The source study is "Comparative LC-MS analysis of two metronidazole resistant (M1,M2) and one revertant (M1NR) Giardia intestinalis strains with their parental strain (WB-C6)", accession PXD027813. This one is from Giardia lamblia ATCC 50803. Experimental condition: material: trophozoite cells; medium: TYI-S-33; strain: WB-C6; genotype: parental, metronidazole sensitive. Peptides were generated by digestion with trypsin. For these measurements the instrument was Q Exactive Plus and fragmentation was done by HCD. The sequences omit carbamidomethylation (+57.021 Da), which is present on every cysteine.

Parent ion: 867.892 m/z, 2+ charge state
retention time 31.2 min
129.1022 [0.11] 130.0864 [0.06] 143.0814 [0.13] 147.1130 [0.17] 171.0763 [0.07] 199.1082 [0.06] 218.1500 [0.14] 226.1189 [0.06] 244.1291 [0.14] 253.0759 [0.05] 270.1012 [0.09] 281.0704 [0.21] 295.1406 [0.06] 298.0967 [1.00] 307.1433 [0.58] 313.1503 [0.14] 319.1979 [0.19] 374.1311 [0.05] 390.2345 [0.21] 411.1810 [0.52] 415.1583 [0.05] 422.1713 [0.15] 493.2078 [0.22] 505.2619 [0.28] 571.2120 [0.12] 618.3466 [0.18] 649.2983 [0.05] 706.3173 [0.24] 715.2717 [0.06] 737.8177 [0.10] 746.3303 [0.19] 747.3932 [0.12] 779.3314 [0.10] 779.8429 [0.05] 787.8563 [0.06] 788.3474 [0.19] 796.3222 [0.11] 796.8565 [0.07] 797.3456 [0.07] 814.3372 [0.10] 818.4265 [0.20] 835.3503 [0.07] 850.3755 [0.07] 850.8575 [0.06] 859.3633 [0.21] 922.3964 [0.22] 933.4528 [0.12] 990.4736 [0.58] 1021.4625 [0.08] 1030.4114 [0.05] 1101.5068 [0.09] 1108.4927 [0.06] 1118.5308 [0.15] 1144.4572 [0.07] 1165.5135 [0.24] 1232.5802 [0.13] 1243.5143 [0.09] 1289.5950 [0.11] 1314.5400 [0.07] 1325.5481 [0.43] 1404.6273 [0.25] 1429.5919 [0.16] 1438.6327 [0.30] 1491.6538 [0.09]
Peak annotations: 147.11 y1, 218.15 y2, 319.20 y3, 390.23 y4, 505.26 y5, 618.35 y6, 747.39 y7, 818.43 y8, 933.45 y9, 990.47 y10, 1118.53 y11, 1232.58 y12, 1289.60 y13, 1404.63 y14, 1491.65 y15, 746.33 y15^2, 796.86 y16^2, 143.08 b2, 244.13 b3, 129.10 y1-18, 130.09 y1-17, 1101.51 y11-17, 737.82 y15-17^2, 787.86 y16-18^2, 788.35 y16-17^2, 226.12 b3-18, 313.15 b4-18, 374.13 int(SN[Deamidated]GN), 415.16 int(N[Deamidated]GNQ)
Top candidate: AATSN[Deamidated]GNQGDAEIDATAK, 99%
Modified residues: deamidation on N5 | Calculated monoisotopic mass: 1733.7704 Da | Bond coverage: 16 of 17 | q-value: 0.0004 | Protein: Sodium/potassium-transporting ATPase subunit alpha (GL50803_0096670, A8BV45) | Location: 856-873 | Order taken from the database: none